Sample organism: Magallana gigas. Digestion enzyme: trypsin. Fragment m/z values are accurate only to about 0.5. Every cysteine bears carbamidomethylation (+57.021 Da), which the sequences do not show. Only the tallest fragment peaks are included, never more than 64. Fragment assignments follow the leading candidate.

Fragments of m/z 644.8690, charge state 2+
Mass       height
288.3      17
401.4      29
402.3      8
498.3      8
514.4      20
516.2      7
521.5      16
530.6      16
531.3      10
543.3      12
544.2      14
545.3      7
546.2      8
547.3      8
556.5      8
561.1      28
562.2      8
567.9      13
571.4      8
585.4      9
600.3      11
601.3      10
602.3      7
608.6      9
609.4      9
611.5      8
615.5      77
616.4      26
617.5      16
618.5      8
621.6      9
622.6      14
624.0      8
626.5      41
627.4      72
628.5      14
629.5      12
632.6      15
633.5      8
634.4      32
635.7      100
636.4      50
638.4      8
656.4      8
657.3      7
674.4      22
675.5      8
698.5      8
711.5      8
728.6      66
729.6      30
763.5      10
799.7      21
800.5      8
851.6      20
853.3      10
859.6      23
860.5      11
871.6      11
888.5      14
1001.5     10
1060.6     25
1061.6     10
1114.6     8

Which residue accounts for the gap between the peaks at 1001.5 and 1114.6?
The match is leucine or isoleucine (L/I): gap 113.1, residue mass 113.1.

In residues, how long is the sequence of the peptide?
Its length is 11 residues.

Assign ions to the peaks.
288.3 = y2; 401.4 = y3; 514.4 = y4; 615.5 = y5; 728.6 = y6; 859.6 = y7; 1060.6 = y9; 674.4 = b6; 888.5 = b8; 1001.5 = b9; 1114.6 = b10; 711.5 = y6-NH3; 543.3 = b5-H2O; 544.2 = b5-NH3; 656.4 = b6-H2O; 635.7 = p-H2O 2+; 402.3 = y3 13C; 616.4 = y5 13C; 675.5 = b6 13C; 729.6 = y6 13C; 860.5 = y7 13C; 1061.6 = y9 13C

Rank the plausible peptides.
LDSNMITLLLR (confident, 99%)

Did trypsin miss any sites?
Missed sites: 0.

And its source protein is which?
Nuclear export mediator factor NEMF (A0A8W8HXJ0), residues 399 to 409 (not unique: other genes encoding it, 2).

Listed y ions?
y2, y3, y4, y5, y6, y7 and y9.